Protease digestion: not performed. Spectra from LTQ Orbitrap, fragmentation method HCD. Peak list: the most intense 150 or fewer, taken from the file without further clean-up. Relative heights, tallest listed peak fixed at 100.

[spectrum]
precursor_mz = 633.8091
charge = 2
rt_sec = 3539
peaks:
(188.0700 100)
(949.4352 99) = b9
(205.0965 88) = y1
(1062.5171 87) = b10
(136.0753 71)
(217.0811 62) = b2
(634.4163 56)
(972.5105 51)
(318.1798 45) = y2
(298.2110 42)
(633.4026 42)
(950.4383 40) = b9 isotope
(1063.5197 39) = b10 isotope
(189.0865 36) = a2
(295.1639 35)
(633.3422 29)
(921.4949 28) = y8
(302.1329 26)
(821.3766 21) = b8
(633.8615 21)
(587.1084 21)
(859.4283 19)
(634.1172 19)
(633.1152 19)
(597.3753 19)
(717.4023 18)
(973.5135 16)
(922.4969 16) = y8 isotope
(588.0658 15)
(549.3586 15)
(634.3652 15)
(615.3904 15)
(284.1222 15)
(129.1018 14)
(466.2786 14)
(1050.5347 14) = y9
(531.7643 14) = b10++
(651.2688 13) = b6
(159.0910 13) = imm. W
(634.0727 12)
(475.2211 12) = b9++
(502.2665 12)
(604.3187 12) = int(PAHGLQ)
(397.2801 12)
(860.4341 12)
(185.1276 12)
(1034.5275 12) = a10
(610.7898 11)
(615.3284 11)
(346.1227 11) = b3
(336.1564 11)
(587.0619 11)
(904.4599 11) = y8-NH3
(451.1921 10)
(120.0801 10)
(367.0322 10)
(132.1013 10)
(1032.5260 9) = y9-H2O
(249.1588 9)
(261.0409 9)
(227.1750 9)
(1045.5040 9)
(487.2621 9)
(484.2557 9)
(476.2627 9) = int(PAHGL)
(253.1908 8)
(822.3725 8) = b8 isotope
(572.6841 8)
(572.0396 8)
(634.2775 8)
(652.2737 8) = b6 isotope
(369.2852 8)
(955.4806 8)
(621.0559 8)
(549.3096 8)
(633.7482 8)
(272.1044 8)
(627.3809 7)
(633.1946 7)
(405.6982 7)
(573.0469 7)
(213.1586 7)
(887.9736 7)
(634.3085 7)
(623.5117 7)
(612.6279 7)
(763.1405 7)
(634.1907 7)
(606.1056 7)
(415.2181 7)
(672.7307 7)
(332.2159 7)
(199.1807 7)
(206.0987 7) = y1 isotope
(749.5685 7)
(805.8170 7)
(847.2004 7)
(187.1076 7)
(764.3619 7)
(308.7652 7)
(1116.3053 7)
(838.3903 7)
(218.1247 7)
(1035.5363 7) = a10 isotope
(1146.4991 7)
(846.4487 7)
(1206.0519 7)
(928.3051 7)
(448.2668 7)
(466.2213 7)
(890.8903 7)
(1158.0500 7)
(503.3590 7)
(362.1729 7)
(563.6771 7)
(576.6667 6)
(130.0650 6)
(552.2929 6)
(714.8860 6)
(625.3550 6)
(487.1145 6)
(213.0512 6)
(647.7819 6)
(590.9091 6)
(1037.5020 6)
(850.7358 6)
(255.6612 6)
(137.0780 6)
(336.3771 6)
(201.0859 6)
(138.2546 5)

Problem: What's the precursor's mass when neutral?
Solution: Take the m/z, subtract 1.00728, multiply what remains by 2, and you get 1265.604 Da.

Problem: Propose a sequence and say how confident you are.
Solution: SEEPAHGLQLW
Estimated confidence: very high

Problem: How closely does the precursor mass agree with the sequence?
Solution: The theoretical value, m/z 633.8093, yields a relative error of -0.3 ppm.

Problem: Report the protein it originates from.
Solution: Pirin (PIR, O00625), residues 107 to 117.